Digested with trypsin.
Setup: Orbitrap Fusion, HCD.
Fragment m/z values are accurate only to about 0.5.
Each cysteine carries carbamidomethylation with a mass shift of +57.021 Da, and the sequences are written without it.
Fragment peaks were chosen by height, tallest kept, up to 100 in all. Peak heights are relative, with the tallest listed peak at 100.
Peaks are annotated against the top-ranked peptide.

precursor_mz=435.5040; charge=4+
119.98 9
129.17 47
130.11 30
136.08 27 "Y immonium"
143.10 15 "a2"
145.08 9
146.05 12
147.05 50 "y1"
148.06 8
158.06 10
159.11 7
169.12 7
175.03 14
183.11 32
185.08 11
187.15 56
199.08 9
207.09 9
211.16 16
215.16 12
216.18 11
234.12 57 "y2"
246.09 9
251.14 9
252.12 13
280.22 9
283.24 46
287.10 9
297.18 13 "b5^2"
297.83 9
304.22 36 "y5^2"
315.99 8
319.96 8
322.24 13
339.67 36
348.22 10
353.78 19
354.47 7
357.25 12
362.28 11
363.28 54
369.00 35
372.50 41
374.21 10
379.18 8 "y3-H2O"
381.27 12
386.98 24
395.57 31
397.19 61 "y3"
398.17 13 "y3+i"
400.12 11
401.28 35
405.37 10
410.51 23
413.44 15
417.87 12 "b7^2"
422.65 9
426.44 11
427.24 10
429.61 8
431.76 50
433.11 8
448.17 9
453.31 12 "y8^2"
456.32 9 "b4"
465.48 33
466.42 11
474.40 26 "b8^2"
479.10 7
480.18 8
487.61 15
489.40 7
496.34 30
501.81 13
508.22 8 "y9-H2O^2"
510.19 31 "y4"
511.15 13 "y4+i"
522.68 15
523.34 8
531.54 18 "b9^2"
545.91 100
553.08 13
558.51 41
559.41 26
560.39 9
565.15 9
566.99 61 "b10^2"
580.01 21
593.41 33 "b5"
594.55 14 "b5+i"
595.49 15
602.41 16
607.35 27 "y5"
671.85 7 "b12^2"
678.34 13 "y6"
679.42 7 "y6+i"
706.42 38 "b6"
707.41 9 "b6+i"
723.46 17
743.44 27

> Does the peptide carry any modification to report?
No modifications to list.

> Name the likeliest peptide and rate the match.
GIREHLKLNAPIYSK
Confidence: near certain

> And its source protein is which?
S-adenosylmethionine synthase (metK, A0ABU5LQD6, Sphingomonas sanguinis), residues 353 to 367.

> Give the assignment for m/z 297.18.
Peak at m/z 297.18, assigned b5^2: the first 5 residues (GIREH), charge 2+.

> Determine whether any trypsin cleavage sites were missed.
After R3 and K7; 2 in total.

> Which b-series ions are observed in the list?
b4, b5, b6, b7, b8, b9, b10 and b12.